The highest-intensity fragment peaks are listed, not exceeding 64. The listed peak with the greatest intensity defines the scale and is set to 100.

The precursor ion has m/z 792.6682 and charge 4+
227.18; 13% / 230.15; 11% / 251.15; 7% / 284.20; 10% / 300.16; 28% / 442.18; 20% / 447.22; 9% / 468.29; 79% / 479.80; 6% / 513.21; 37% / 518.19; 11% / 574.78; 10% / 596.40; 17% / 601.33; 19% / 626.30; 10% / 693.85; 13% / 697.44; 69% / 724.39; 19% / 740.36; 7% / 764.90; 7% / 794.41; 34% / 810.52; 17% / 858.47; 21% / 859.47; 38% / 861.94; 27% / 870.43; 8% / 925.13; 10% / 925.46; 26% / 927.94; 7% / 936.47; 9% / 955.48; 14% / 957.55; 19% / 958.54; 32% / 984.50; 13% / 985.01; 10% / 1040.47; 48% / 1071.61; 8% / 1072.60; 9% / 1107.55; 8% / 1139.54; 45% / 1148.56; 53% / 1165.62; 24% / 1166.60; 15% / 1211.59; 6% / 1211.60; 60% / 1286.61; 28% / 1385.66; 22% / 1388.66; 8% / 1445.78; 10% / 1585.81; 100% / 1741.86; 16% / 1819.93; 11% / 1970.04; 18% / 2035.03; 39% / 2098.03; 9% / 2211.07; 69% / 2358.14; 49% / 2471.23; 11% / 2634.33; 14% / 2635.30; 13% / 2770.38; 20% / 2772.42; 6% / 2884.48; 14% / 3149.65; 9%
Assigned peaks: b3 at 284.20, y4 at 468.29, y5 at 596.40, y10(2+) at 601.33, y6 at 697.44, y7 at 810.52, b15(2+) at 861.94, y9 at 1072.60, b22(2+) at 1286.61, y12 at 1445.78, b16 at 1819.93, b19 at 2211.07, b20 at 2358.14, b21 at 2471.23, y22 at 2634.33, y24 at 2884.48
Sequences that fit:
1. IGILHENFTTVRPEDPFEDFITKPPVR, strong
Modified residues: none
Formula: C146H223N37O42
Calculated monoisotopic mass: 3166.6451 Da
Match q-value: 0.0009
Protein: Dynein light intermediate chain (dync1li2, A0A8M2BDX2)
Organism: Danio rerio
Order taken from the database: I1-I3, L4-H5, E6-D15, P24-R27

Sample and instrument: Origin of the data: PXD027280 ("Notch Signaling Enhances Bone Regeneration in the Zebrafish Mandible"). The sample analysed here came from Danio rerio. Sample conditions: material: regenerating mandible tissue. Proteins were cut into peptides with trypsin. The mass spectrometer was Q Exactive HF. Note that fragments of known charge are reported as if singly charged.